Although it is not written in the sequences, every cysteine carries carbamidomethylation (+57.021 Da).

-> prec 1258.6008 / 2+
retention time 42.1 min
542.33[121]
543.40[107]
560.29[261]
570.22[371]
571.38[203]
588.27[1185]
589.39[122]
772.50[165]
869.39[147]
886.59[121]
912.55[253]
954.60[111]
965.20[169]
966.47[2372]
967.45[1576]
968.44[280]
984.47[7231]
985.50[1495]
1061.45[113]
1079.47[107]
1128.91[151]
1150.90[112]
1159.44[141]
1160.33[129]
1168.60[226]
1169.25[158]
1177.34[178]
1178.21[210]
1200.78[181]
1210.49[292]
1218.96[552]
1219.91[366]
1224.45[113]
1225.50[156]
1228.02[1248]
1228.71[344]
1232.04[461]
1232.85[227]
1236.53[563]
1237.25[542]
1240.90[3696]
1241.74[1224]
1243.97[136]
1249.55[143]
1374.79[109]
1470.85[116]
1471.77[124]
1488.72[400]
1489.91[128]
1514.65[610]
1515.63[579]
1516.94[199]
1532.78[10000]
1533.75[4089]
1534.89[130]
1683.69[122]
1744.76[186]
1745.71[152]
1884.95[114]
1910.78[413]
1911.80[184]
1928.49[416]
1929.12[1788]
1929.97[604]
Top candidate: R(+6.02)PGAAEPSPDGTTGHTYNQYTQR(+6.02)
Posterior probability: 0.90
Other possibilities: none in contention
Modifications: a heavy SILAC label on R1 and a heavy SILAC label on R23
Chemical formula: C93[13C]12H158N34O38
Error: -0.3 ppm
Matched intensity: 63%
Backbone bonds with an ion: 2 of 22
Protein: Fibronectin (Fn1, P11276)
Protein positions: 2425-2447
Observed mass: 2515.187 Da
Order not fixed by the main ion series: R1-E6, P7-D10, G11-R23
Peak annotations:
542.33[121] "?"
543.40[107] "?"
560.29[261] "a6"
570.22[371] "b6-H2O"
571.38[203] "?"
588.27[1185] "b6"
589.39[122] "b6 13C"
772.50[165] "?"
869.39[147] "?"
886.59[121] "?"
912.55[253] "?"
954.60[111] "?"
965.20[169] "?"
966.47[2372] "b10-H2O"
967.45[1576] "?"
968.44[280] "?"
984.47[7231] "b10"
985.50[1495] "b10 13C"
1061.45[113] "?"
1079.47[107] "?"
1128.91[151] "?"
1150.90[112] "?"
1159.44[141] "?"
1160.33[129] "?"
1168.60[226] "?"
1169.25[158] "?"
1177.34[178] "?"
1178.21[210] "?"
1200.78[181] "?"
1210.49[292] "?"
1218.96[552] "?"
1219.91[366] "?"
1224.45[113] "?"
1225.50[156] "?"
1228.02[1248] "?"
1228.71[344] "?"
1232.04[461] "?"
1232.85[227] "?"
1236.53[563] "?"
1237.25[542] "?"
1240.90[3696] "?"
1241.74[1224] "?"
1243.97[136] "?"
1249.55[143] "?"
1374.79[109] "?"
1470.85[116] "?"
1471.77[124] "?"
1488.72[400] "?"
1489.91[128] "?"
1514.65[610] "y13-H2O"
1515.63[579] "?"
1516.94[199] "?"
1532.78[10000] "y13"
1533.75[4089] "y13 13C"
1534.89[130] "?"
1683.69[122] "?"
1744.76[186] "?"
1745.71[152] "?"
1884.95[114] "?"
1910.78[413] "y17-H2O"
1911.80[184] "?"
1928.49[416] "?"
1929.12[1788] "y17"
1929.97[604] "y17 13C"

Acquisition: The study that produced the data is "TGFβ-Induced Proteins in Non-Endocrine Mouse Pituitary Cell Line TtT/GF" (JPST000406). Species of origin: Mus musculus. Experimental condition: strain: TtT/GF; material: cultured cells; silac mix: vehicle (light) and TGFβ (heavy); fraction: fraction 15. The protease used was trypsin. The measurements were made on LTQ Orbitrap. Expect fragment mass errors of up to 0.5 m/z.